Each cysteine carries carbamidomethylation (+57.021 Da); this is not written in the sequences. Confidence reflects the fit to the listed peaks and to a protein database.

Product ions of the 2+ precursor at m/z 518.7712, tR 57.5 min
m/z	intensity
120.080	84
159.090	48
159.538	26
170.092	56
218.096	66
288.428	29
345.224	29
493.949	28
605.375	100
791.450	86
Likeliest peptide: NMWFILGR
How sure: highly likely, 90%
Modifications: none
Molecular formula: C49H73N13O10S
Bond coverage: 3 of 7
Source protein: Exocyst complex component 3 (sec-6, Q19262)
Position in protein: 192-199
Taxon: Caenorhabditis elegans
Stretches of unproven order: N1-M2, F4-I5, L6-R8
Matched peaks:
120.080	84	immonium F
159.090	48	immonium W
159.538	26	unassigned
170.092	56	unassigned
218.096	66	a2
288.428	29	unassigned
345.224	29	y3
493.949	28	unassigned
605.375	100	y5
791.450	86	y6

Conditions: The analysed material came from Caenorhabditis elegans. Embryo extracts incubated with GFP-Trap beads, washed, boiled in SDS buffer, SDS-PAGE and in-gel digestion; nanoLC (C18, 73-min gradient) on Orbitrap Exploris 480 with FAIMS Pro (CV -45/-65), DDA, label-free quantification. Sample conditions: material: embryos; treatment: heat stress (26 °C); extract: GFP-Trap immunoprecipitation. Proteins were digested with trypsin. Acquired on Orbitrap Exploris 480 with HCD.